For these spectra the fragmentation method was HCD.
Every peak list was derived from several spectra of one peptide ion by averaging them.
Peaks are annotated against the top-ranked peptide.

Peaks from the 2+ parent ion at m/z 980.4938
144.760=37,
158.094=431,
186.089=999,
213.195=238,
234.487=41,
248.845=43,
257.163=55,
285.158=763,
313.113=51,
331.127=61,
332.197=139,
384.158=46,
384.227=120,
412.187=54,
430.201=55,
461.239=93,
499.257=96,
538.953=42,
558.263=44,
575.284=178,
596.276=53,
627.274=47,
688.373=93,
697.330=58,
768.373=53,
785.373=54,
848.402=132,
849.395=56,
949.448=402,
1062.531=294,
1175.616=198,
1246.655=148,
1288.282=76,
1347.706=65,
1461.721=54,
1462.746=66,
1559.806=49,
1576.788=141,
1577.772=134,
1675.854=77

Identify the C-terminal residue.
K, lysine.

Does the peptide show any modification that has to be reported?
Yes, report carbamidomethylation on the N-terminus and carbamidomethylation on C12.

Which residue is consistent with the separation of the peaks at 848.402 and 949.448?
Taking the difference yields 101.046, in agreement with threonine (T), residue mass 101.048.

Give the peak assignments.
  332.197 y3 +GQK
  461.239 y4 +E
  575.284 y5 +N
  688.373 y6 +L
  848.402 y7 +C(+57.02)
  949.448 y8 +T
  1062.531 y9 +L
  1175.616 y10 +L
  1246.655 y11 +A
  1347.706 y12 +T
  1576.788 y14 +DN
  1675.854 y15 +V
  186.089 b2 +(+57.02)-GA
  285.158 b3 +V
  384.227 b4 +V
  499.257 b5 +D
  558.263 y5-NH3
  596.276 b6-NH3
  697.330 b7-NH3
  158.094 a2
  257.163 a3
  313.113 internal-DNT-H2O
  331.127 internal-DNT
  430.201 internal-VDNT
  849.395 y7+i
  1577.772 y14+i

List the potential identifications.
(+57.02)-GAVVDNTALLTC(+57.02)LNEGQK
Reliability: 99%

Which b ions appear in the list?
b2, b3, b4 and b5.

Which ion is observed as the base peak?
The peak at m/z 186.089 is assigned to b2, which represents the first 2 residues (GA), charge 1+.

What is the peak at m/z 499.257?
Ion b5 is the peak at m/z 499.257: the first 5 residues (GAVVD), charge 1+.

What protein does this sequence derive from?
Erythronate-4-phosphate dehydrogenase (pdxB, P05459), residues 209 to 226.